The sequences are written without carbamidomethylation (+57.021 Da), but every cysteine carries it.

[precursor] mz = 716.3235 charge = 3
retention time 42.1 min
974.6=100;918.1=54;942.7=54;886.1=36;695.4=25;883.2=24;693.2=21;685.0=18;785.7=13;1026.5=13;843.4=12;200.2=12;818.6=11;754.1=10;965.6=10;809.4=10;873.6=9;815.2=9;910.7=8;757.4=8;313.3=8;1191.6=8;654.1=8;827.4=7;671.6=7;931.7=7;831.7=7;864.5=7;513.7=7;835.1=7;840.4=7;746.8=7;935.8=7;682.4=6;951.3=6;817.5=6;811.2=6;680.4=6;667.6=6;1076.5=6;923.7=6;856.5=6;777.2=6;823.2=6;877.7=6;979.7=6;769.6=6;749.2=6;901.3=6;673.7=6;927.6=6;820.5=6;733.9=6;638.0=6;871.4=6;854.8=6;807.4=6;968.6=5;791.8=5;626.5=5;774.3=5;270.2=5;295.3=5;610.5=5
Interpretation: AKLAEQAERYDDM(+15.99)ATCMK
Assignment confidence: moderate, 80%
Could also be: AKLAEQAERYDDMATCM(+15.99)K [very low, 20%]
Positional isomers that this scan does not fully resolve.
Protein: 14-3-3 protein theta (YWHAQ, A0ABM5GIT4) | Residues: 10-27
Labelled peaks, taking the likeliest candidate: y5 at 610.5 | y6 at 757.4 | y12^2 at 754.1 | y15^2 at 918.1 | y16^2 at 974.6 | b2 at 200.2 | b3 at 313.3 | b13^2 at 769.6 | y14-18^2 at 873.6 | y16-18^2 at 965.6 | b3-18 at 295.3 | b7-17 at 695.4

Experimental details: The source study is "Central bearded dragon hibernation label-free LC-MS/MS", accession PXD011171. The biological source of the sample is Pogona vitticeps. The digestion used trypsin. Measured on Orbitrap Fusion Lumos. Fragment m/z values are accurate only to about 0.5.